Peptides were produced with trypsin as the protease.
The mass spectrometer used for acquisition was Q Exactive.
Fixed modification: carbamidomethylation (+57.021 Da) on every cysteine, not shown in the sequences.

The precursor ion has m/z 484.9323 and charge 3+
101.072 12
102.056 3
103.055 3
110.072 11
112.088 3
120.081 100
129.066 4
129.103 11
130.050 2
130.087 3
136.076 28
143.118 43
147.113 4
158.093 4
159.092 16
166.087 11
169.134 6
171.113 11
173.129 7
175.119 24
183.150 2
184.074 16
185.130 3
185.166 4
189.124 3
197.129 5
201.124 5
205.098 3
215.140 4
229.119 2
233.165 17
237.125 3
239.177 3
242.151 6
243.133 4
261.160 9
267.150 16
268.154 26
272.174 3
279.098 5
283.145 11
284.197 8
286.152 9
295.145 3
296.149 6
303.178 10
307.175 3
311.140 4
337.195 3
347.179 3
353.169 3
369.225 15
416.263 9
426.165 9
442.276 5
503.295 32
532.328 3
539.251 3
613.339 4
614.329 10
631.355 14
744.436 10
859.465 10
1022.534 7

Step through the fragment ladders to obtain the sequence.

In neutral form, the 3+ precursor at m/z 484.9323 has a mass of 1451.775 Da.

Reading the y ions from the C-terminus, with water plus a proton (19.018) as the start:
y1 175.119: +156.101 = R
y2 303.178: +128.059 = Q
y3 416.263: +113.085 = L/I
y4 503.295: +87.032 = S
y5 631.355: +128.060 = Q
y6 744.436: +113.081 = L/I
y7 859.465: +115.029 = D
y8 1022.534: +163.069 = Y
Intact peptide (MH+) less the final y ion: 430.25 = a gap (residues unknown)

Start at 1.007 (a proton) and follow the b series from the N-terminus:
b2 171.113: +170.106 = a gap consistent with A + V, or G + L/I
b3 284.197: +113.084 = L/I

Given the precursor mass, the b ion at 284.197 and the y ion at 1022.534 break bonds that are 147.06 apart: F

What the steps support is <gap 170.106>LFYDLQSLQR; they leave the rest open. Read L as L or I.

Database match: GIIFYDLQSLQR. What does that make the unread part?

GI accounts for the 170.106 gap (calc. 170.106).
Calculated mass 1451.777 Da; observed 1451.775 Da.

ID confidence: confident
Annotation:
| m/z | ion |
|---|---|
| 101.072 | immonium Q |
| 112.088 | immonium R-17 |
| 120.081 | immonium F |
| 136.076 | immonium Y |
| 143.118 | a2 |
| 158.093 | y1-17 |
| 171.113 | b2 |
| 173.129 | internal SL-28 |
| 175.119 | y1 |
| 201.124 | internal SL |
| 229.119 | internal DL |
| 233.165 | internal IF-28 |
| 242.151 | internal LQ |
| 261.160 | internal IF |
| 279.098 | internal YD |
| 283.145 | internal FY-28 |
| 284.197 | b3 |
| 286.152 | y2-17 |
| 303.178 | y2 |
| 307.175 | y5-18^2 |
| 311.140 | internal FY |
| 416.263 | y3 |
| 426.165 | internal FYD |
| 503.295 | y4 |
| 539.251 | internal IFYD |
| 613.339 | y5-18 |
| 614.329 | y5-17 |
| 631.355 | y5 |
| 744.436 | y6 |
| 859.465 | y7 |
| 1022.534 | y8 |